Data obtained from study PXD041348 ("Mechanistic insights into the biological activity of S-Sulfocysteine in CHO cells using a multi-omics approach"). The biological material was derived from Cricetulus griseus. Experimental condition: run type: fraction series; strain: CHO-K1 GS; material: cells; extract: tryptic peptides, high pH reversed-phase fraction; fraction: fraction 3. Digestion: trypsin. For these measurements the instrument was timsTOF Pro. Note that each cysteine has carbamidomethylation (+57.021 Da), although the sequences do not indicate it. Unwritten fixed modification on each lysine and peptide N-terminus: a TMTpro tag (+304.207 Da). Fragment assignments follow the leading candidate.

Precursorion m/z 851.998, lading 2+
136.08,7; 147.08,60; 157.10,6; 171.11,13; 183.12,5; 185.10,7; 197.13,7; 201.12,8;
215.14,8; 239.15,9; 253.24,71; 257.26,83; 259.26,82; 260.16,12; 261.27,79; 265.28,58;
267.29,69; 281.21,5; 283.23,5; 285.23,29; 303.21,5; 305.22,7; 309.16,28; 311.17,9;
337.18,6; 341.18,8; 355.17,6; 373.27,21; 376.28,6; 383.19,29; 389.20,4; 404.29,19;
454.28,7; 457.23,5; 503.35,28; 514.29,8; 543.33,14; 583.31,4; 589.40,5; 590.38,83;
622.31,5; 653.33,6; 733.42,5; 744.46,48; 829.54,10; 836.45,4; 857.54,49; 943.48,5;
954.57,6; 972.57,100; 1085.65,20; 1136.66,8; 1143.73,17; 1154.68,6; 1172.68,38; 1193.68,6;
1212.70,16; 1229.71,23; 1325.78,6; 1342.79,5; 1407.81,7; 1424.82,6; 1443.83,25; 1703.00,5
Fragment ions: y1 +Q = 147.08, y2 +L = 260.16, b1 +V = 404.29, b2 +V = 503.35, b3 +S = 590.38, b5 +PG = 744.46, b6 +I = 857.54, b7 +D = 972.57, b8 +L = 1085.65, b9 +S = 1172.68, b10 +G = 1229.71, b11 +L = 1342.79, b12 +T = 1443.83, y5-NH3 = 514.29, b7-H2O = 954.57, b9-H2O = 1154.68, a1 = 376.28, a6 = 829.54, precursor = 1703.00, internal VSPG = 341.18, internal PGID = 383.19
Assignment: VVSPGIDLSGLTLQ
P(correct): 0.99
Competing matches: -
Modifications: only the fixed ones | Calculated monoisotopic mass: 1701.9837 Da | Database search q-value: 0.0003 | Cleavage: one end was not made by the enzyme | Residues the ladder does not order: P4-G5